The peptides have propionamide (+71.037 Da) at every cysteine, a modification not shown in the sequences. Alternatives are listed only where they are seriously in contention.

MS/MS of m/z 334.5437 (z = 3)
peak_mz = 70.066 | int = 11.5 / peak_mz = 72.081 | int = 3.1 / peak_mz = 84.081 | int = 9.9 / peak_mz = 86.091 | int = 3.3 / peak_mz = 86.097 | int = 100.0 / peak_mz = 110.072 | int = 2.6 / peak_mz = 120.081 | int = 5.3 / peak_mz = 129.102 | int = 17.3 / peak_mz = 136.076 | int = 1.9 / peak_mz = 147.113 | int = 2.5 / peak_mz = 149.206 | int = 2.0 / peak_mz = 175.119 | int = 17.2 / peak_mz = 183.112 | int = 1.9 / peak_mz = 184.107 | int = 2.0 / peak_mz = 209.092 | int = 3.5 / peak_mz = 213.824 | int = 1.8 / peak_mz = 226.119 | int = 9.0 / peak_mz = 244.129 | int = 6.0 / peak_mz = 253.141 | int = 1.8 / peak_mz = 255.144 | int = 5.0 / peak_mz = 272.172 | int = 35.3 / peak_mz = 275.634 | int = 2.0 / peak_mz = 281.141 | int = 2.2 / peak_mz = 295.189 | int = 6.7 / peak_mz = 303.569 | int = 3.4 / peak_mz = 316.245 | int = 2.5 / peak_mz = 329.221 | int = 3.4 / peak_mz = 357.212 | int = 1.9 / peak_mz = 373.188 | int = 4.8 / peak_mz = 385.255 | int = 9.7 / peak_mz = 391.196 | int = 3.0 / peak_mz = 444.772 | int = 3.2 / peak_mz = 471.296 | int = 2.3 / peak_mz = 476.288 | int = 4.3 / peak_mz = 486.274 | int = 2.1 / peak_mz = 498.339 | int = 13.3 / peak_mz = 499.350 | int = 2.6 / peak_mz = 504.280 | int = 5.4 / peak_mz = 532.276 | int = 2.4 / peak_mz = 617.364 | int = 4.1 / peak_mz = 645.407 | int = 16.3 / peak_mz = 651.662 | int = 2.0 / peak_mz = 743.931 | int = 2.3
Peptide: IDKFIIPR
Confidence in the match: very strong, 99%
Other candidates: none
PTMs: none | Elemental formula: C48H80N12O11 | Precursor error: +2.3 ppm | Intensity explained: 76% | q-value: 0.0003 | Source protein: Cytochrome P450 20A1 (CYP20A1, Q5E980) | Residues: 353-360 | Species: Bos taurus | Precursor neutral mass: 1000.609 Da | Order taken from the database: D2-K3
Fragment matches: 175.119 y1 | 272.172 y2 | 385.255 y3 | 498.339 y4 | 645.407 y5 | 444.772 y7^2+ | 357.212 b3 | 504.280 b4 | 617.364 b5 | 255.144 y2-NH3 | 486.274 b4-H2O | 244.129 b4-NH3^2+ | 329.221 a3 | 476.288 a4 | 391.196 int(DKF) | 471.296 int(FIIP) | 70.066 imm(P) | 84.081 imm(K-NH3) | 86.097 imm(L/I) | 120.081 imm(F)

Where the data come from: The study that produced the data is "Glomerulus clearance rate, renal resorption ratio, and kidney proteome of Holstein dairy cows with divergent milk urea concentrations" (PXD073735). The material is from Bos taurus. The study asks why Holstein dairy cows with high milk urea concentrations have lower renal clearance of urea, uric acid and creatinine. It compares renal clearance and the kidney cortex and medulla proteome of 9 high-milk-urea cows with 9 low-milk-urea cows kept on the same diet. Experimental condition: strain: German Holstein; material: kidney cortex and medulla; medium: total mixed ration, 15% crude protein. Cleavage enzyme: trypsin. Tandem mass spectra were obtained on Q Exactive HF.